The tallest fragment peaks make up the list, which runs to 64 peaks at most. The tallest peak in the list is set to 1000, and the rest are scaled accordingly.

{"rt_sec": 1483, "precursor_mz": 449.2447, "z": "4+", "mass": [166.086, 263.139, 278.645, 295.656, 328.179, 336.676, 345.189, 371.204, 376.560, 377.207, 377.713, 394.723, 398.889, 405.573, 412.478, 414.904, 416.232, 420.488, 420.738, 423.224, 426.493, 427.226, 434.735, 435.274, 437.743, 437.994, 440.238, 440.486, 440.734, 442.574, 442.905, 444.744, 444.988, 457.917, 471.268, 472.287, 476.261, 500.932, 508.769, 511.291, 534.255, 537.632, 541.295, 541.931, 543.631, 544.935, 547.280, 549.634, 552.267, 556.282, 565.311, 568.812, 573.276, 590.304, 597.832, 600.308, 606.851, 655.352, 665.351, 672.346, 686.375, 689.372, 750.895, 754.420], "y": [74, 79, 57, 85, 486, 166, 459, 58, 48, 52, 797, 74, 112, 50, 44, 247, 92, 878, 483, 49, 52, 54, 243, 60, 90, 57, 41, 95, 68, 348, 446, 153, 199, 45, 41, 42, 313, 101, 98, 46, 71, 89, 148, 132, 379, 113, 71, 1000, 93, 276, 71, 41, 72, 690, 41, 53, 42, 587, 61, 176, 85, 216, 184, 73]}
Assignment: DARKEC[+57.0215]KKLLEEKF (firm)
Formula: C78H132N22O24S; Calculated monoisotopic mass: 1792.9506 Da; Bonds covered: 9 of 13; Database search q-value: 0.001; Precursor neutral mass: 1792.950 Da
Fragment ions: {"y1": 166.086, "b9(3+)": 377.207, "y9(3+)": 398.889, "b10(3+)": 414.904, "y13(4+)": 420.488, "y13(4+)+i": 420.738, "y3": 423.224, "precursor-H2O(4+)": 444.744, "precursor-NH3(4+)": 444.988, "b11(3+)": 457.917, "b4": 471.268, "b12(3+)": 500.932, "b8(2+)": 508.769, "y4-H2O": 534.255, "b13(3+)": 543.631, "y4": 552.267, "b9(2+)": 565.311, "y9(2+)": 597.832, "b5": 600.308, "y5": 665.351, "b11(2+)": 686.375, "b12(2+)": 750.895}

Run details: The sample was sourced from Chlamydomonas reinhardtii. Experimental condition: run type: fraction series; strain: UTEX 90; material: whole-cell native extract; treatment: DSSO crosslinking (0.5 mM, 1 hour); extract: size exclusion chromatography fraction of native extract; fraction: SEC fraction 6. Digestion protease: chymotrypsin. Fragmentation by CID; spectra measured on Orbitrap Fusion Lumos.